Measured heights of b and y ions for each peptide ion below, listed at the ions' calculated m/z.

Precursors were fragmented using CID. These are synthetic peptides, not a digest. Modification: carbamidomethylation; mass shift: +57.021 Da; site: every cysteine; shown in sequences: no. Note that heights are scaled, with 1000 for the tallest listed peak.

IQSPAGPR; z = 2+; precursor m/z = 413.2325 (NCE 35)
> 175.119 6 (y_1)
> 200.619 1 (y_4++)
> 242.150 416 (b_2)
> 249.145 11 (y_5++)
> 272.172 5 (y_2)
> 292.661 12 (y_6++)
> 329.182 154 (b_3)
> 329.193 154 (y_3)
> 356.690 44 (y_7++)
> 400.230 7 (y_4)
> 426.235 1 (b_4)
> 497.272 259 (b_5)
> 497.283 259 (y_5)
> 554.293 3 (b_6)
> 584.315 1000 (y_6)
> 651.346 1 (b_7)
> 712.374 28 (y_7)

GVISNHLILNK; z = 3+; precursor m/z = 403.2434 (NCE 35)
> 147.113 2 (y_1)
> 157.097 89 (b_2)
> 187.624 1 (y_3++)
> 244.166 1 (y_4++)
> 261.156 2 (y_2)
> 270.181 32 (b_3)
> 304.661 1 (b_6++)
> 357.213 10 (b_4)
> 361.203 3 (b_7++)
> 369.237 2 (y_6++)
> 374.240 14 (y_3)
> 474.287 2 (b_9++)
> 487.324 8 (y_4)
> 526.317 1000 (y_9++)
> 531.309 2 (b_10++)
> 600.408 3 (y_5)
> 608.315 1 (b_6)
> 721.399 2 (b_7)
> 737.467 1 (y_6)
> 834.483 1 (b_8)
> 851.510 1 (y_7)
> 938.542 1 (y_8)
> 947.567 1 (b_9)

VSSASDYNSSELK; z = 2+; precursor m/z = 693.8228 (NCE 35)
> 260.197 98 (y_2)
> 274.140 20 (b_3)
> 339.177 4 (y_6++)
> 345.177 72 (b_4)
> 389.239 50 (y_3)
> 420.709 1 (y_7++)
> 432.209 26 (b_5)
> 476.271 144 (y_4)
> 478.222 4 (y_8++)
> 521.738 89 (y_9++)
> 547.236 112 (b_6)
> 557.257 50 (y_10++)
> 563.304 221 (y_5)
> 600.773 512 (y_11++)
> 644.289 305 (y_12++)
> 677.346 396 (y_6)
> 710.299 46 (b_7)
> 824.342 60 (b_8)
> 840.410 446 (y_7)
> 911.374 44 (b_9)
> 955.437 518 (y_8)
> 998.406 22 (b_10)
> 1042.469 1000 (y_9)
> 1113.506 223 (y_10)
> 1127.449 71 (b_11)
> 1200.538 407 (y_11)
> 1240.533 62 (b_12)
> 1287.570 59 (y_12)